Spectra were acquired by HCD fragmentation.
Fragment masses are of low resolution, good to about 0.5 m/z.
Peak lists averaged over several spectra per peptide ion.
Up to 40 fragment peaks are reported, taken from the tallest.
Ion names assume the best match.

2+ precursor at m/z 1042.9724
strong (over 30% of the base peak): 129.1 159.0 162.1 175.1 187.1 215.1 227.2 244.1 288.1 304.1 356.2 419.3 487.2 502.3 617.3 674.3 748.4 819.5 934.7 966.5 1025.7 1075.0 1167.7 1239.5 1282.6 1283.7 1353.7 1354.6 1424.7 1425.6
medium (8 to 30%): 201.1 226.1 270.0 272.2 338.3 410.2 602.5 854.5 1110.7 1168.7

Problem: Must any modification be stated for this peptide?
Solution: Yes, it has carbamidomethylation on C6.

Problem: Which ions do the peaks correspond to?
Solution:
- y1, 175.1
- y2, 288.1
- y4, 502.3
- y5, 617.3
- y6, 748.4
- y7, 819.5
- y8, 966.5
- y10, 1167.7
- y11, 1282.6
- y12, 1353.7
- y13, 1424.7
- b2, 215.1
- a2, 187.1
- y10 isotope, 1168.7
- y11 isotope, 1283.7
- y12 isotope, 1354.6
- y13 isotope, 1425.6

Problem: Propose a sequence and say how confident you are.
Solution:
- TLNDGC(+57.02)AADSNFAMDTLLR, 0.99

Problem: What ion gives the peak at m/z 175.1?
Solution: Peak m/z 175.1 -> y1: the last residue (R), charge 1+.